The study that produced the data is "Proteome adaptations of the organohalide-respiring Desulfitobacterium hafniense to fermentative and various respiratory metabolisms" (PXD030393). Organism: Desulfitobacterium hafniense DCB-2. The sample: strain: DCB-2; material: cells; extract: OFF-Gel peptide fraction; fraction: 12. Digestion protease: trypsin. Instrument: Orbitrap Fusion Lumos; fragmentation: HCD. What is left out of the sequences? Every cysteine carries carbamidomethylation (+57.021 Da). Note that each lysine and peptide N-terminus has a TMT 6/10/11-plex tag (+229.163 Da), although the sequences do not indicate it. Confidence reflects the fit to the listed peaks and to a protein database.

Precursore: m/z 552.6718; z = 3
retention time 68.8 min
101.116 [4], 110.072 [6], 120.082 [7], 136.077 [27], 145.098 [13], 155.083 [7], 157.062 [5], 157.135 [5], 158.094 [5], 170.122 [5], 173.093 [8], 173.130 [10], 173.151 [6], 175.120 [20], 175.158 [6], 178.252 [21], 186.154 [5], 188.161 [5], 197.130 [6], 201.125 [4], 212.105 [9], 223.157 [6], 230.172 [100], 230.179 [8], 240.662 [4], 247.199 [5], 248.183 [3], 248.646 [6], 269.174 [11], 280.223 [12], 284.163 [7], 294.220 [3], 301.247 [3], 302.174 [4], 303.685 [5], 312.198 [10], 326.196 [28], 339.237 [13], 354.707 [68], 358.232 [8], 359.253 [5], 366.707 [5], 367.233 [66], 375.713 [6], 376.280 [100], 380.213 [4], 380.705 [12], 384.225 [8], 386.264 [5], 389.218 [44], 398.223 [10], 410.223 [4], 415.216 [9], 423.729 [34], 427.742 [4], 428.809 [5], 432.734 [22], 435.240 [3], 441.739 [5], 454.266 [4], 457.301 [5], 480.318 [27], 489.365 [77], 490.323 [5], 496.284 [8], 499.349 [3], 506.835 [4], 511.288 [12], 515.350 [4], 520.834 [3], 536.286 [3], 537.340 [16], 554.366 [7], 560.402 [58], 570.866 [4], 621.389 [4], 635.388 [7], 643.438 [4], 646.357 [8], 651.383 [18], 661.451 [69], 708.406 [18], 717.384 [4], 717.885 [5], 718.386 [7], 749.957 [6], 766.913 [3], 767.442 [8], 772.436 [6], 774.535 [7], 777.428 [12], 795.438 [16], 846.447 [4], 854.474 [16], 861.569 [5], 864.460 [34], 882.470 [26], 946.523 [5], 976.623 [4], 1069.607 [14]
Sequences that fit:
1. HLGNGSSITAIK (99%)
Elemental formula: C67[13C]8H128N18[15N]2O21
Species: Desulfitobacterium hafniense
Neutral mass: 1654.994 Da
Specificity: one end was not made by the enzyme
Residues the ladder does not order: none
Peaks accounted for: 110.072 = Imm-H, 145.098 = TA-28 internal, 155.083 = TA-18 internal, 173.093 = TA internal, 173.130 = SI-28 internal, 201.125 = SI internal, 230.172 = tag ion, 240.662 = b2^2+, 269.174 = b3^2+, 284.163 = SIT-18 internal, 302.174 = SIT internal, 326.196 = b4^2+, 339.237 = a1, 354.707 = b5^2+, 359.253 = y1-17, 367.233 = b1, 376.280 = y1, 389.218 = b6-18^2+, 398.223 = b6^2+, 432.734 = b7-18^2+, 441.739 = b7^2+, 480.318 = b2, 489.365 = y2, 537.340 = b3, 560.402 = y3, 643.438 = y4-18, 651.383 = b4, 661.451 = y4, 708.406 = b5, 767.442 = a6, 774.535 = y5, 777.428 = b6-18, 795.438 = b6, 854.474 = a7, 861.569 = y6, 864.460 = b7-18, 882.470 = b7